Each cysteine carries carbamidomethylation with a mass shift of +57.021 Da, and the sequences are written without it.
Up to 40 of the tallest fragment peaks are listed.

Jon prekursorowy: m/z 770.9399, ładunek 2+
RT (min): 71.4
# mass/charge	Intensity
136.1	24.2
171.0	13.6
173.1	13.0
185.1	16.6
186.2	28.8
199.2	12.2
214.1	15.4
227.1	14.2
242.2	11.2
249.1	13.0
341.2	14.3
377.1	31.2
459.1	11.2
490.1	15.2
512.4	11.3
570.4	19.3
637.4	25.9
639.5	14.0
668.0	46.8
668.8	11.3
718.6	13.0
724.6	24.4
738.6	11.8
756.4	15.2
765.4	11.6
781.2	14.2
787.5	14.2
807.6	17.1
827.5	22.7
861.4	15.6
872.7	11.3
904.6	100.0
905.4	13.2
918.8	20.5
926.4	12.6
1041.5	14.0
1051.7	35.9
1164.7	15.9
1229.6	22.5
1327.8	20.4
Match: NVYLFPGIPELLR[Label:13C(6)15N(4)] - 0.99
Molecular formula: C68[13C]6H115N13[15N]4O18 | Precursor mass error: -2.3 ppm | Intensity explained: 46% | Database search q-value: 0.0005 | Source protein: FAD synthase (FLAD1, Q8NFF5) | Position in protein: 250-262 | Taxon: Homo sapiens | Order not shown by the fragments: N1-V2, G7-L12
Fragment ions:
immonium Y: 136.1
y1+: 185.1
a2+: 186.2
b2+: 214.1
b3+: 377.1
b4+: 490.1
y5+ or b5+: 637.4
y7+: 807.6
y8+: 904.6
y8+ M+1: 905.4
y9+: 1051.7
y10+: 1164.7
y11+: 1327.8

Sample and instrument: The sample originates from Homo sapiens. The study maps the human mitochondrial TOM complex interactome and identifies TRABD as a new interactor. In this dataset, HEK293 cells were treated with TRABD siRNA or non-targeting siRNA, SILAC labelled, and lysates were mixed to measure the effect of TRABD knockdown on the cellular proteome, in four biological replicates with a label switch. Experimental condition: strain: HEK293 Flp-In T-REx; material: whole cell lysate; medium: SILAC DMEM high glucose with 10% dialyzed FBS; time: 72 h after siRNA transfection; silac mix: TRABD siRNA versus non-targeting siRNA. Enzymatic digestion was performed using trypsin. The fragmentation method was HCD, and the measurements were made on Orbitrap Ascend. The fragment scans are low resolution (about ±0.5 m/z).